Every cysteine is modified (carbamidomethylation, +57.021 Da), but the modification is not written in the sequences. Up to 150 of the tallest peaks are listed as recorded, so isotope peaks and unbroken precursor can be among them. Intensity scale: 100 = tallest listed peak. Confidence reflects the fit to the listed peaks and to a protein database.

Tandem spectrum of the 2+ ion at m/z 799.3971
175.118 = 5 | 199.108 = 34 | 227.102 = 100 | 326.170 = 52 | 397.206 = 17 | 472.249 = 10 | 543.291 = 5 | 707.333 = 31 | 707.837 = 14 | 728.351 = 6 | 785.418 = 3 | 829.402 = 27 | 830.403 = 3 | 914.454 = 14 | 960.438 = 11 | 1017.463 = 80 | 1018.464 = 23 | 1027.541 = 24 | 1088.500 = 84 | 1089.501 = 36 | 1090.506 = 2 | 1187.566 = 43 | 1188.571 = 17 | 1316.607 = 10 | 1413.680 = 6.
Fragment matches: y1 +R 175.118, y5 728.351, y6 +T 829.402, y7 +M 960.438, y8 +G 1017.463, y9 +A 1088.500, y10 +V 1187.566, y11 +E 1316.607, y12++ +P 707.333, PE-CO internal 199.108, PE internal 227.102, PEV internal 326.170, APEV internal 397.206, y12++ isotope 707.837, y6 isotope 830.403, y8 isotope 1018.464, y9 isotope 1089.501, y9 2nd isotope 1090.506, y10 isotope 1188.571
Candidates:
* LAPEVAGMTFMQFR 0.99
Mass error: +0.2 ppm | Explained intensity: 91% | Cleavages seen: 9 of 13 | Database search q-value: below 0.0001 | From protein: aminomethyltransferase (gcvT-I, Q88P67) | Protein positions: 162-175 | Organism: Pseudomonas putida | Order not fixed by the main ion series: L1-A2, F10-F13

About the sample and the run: Species: Pseudomonas putida KT2440. Conditions of this sample: strain: PaW85 (KT2440 isogenic); material: whole cells; genotype: truA deletion; medium: M9 glucose + casamino acids; time: mid-log phase. The protease here was trypsin. Data acquired on LTQ Orbitrap XL.